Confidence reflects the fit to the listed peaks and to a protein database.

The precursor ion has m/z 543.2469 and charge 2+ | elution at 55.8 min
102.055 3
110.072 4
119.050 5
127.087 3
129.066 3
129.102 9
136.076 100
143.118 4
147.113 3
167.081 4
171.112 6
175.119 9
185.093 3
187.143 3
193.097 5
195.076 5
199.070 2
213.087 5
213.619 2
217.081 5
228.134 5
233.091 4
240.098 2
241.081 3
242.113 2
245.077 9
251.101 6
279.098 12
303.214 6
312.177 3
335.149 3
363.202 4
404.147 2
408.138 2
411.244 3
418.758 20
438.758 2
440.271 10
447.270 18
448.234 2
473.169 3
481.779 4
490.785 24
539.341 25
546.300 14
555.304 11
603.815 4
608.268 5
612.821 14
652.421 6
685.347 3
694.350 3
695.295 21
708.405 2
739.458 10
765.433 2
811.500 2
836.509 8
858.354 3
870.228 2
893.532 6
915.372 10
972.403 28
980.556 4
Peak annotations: 175.119: y1+ +R, 335.149: y2+ +C(cam), 448.234: y3+ +I, 608.268: y4+ +C(cam), 695.295: y5+ +S, 858.354: y6+ +Y, 915.372: y7+ +G, 972.403: y8+ +G, 171.112: b2+ +LG, 228.134: b3+ +G, 143.118: a2+, 136.076: immonium Y
What it could be:
1) LGGYSC(cam)IC(cam)R (0.99)
Mods: carbamidomethylation on C6 and carbamidomethylation on C8 | Monoisotopic mass: 1084.4794 Da | Precursor mass error: -0.1 ppm | Share of listed intensity explained: 38% | Bonds covered: 8 of 8 | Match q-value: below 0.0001 | From protein: Adhesion G protein-coupled receptor E5 (Adgre5, Q9Z0M6) | Residues: 186-194 | Organism: Mus musculus | Observed mass: 1084.479 Da

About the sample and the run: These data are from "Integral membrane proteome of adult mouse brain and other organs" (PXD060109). Taxon: Mus musculus. Peptides were produced with trypsin as the protease.